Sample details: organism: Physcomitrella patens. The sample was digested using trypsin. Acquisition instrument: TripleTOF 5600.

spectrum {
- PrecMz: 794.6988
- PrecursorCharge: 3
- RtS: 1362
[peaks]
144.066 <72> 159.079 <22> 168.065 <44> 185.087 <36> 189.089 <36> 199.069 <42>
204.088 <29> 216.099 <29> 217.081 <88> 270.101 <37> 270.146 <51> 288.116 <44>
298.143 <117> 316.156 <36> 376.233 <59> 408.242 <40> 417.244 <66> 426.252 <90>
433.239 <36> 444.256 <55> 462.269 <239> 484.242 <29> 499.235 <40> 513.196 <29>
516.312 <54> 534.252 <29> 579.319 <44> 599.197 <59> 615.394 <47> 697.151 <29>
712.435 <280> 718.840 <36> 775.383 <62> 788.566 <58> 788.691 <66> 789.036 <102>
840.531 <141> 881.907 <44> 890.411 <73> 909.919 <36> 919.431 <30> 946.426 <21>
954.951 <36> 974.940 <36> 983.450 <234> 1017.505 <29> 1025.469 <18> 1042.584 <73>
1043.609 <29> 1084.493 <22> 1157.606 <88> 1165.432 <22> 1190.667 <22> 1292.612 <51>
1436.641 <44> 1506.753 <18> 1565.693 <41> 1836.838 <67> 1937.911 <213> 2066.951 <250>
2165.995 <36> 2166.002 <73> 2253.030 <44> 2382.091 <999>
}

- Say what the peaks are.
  [(189.089, "a2"), (199.069, "b2-H2O"), (217.081, "b2"), (298.143, "b3-H2O"), (316.156, "b3"), (417.244, "y3"), (516.312, "y4"), (579.319, "y10++"), (615.394, "y5"), (712.435, "y6"), (788.691, "precursor-H2O+++"), (789.036, "precursor-NH3+++"), (840.531, "y7"), (881.907, "y13-NH3++"), (890.411, "y13++"), (946.426, "y14-NH3++"), (954.951, "y14++"), (974.940, "y15-NH3++"), (983.450, "y15++"), (1025.469, "y16-NH3++"), (1042.584, "y9"), (1157.606, "y10"), (1565.693, "y11"), (2066.951, "y16"), (2166.002, "y17"), (2382.091, "precursor")]

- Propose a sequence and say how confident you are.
    DTVTGETLC[Glutathione]DSDKPVVLER (0.90)

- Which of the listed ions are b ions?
  b2 and b3.

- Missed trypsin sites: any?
  None were missed.

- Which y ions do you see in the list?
  y3, y4, y5, y6, y7, y9, y10, y11, y13, y14, y15, y16 and y17.

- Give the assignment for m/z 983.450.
  m/z 983.450 represents y15++, namely the last 15 residues (GETLCDSDKPVVLER), charge 2+.